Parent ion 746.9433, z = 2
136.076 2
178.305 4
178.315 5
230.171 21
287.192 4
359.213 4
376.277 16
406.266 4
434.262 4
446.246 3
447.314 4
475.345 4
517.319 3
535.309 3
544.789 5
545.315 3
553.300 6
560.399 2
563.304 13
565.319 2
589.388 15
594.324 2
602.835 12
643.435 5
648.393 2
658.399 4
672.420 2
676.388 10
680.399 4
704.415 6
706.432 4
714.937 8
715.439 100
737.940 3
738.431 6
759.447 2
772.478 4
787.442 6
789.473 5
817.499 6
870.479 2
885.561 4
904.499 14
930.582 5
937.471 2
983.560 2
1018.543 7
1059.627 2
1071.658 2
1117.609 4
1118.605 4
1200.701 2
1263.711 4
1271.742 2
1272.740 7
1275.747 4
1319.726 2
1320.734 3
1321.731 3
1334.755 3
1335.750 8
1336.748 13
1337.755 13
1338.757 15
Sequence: [TMT6plex]-GFEIIDNVK[TMT6plex] (99%)
Molecular formula: C63[13C]8H115N13[15N]2O19
Intensity explained: 36%
Bonds covered: 8 of 8
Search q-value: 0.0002
Species: Arabidopsis thaliana
Measured neutral mass: 1491.872 Da
Fragment ions: cleaved tag at 230.171, y1 at 376.277, y3 at 589.388, b6 at 904.499, b3 at 563.304, b4 at 676.388, b7 at 1018.543, y4 at 704.415, y5 at 817.499, prec-NH3++ at 738.431, b5 at 789.473, y6 at 930.582, b2 at 434.262, b8 iso1 at 1118.605, b1 at 287.192, b8 at 1117.609, y2 at 475.345, a2 at 406.266, prec-H2O++ at 737.940, a3 at 535.309, a4 at 648.393, y7 at 1059.627

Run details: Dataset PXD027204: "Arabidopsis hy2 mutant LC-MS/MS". The biological material was derived from Arabidopsis thaliana. The sample: strain: Col-4; material: seedlings; genotype: wild type; medium: half-strength Murashige and Skoog, 1% sucrose, agar; fraction: 5. Digestion protease: trypsin. The measurements used Orbitrap Fusion Lumos as the mass spectrometer and HCD for fragmentation.